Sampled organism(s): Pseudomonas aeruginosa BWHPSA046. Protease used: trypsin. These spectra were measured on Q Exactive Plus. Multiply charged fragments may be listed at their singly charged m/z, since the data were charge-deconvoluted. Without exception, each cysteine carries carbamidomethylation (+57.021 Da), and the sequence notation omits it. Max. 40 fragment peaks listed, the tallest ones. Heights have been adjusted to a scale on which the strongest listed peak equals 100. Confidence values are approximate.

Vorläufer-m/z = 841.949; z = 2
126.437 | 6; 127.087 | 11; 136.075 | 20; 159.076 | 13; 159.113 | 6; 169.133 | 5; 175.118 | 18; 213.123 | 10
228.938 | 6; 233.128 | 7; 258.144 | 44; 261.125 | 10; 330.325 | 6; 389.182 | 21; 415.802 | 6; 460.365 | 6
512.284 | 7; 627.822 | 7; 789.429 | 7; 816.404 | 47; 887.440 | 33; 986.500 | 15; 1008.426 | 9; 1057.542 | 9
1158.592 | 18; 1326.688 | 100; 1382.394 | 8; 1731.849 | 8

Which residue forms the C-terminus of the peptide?
R, that is, arginine.

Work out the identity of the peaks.
175.118 y1 +R; 816.404 y7; 887.440 y8 +A; 986.500 y9 +V; 1057.542 y10 +A; 1158.592 y11 +T; 1326.688 y13 +PA; 159.076 b2 +TG; 258.144 b3 +V

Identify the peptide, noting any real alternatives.
TGVVPATAVAPIEAACR (secure, 99%)

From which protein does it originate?
3-carboxy-cis,cis-muconate cycloisomerase (pcaB, Q9I6Q8), residues 46 to 62.

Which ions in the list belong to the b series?
b2 and b3.

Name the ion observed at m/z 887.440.
The peak at m/z 887.440 is the ion y8, which here means the last 8 residues (APIEAACR), charge 1+.

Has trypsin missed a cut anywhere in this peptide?
There are none.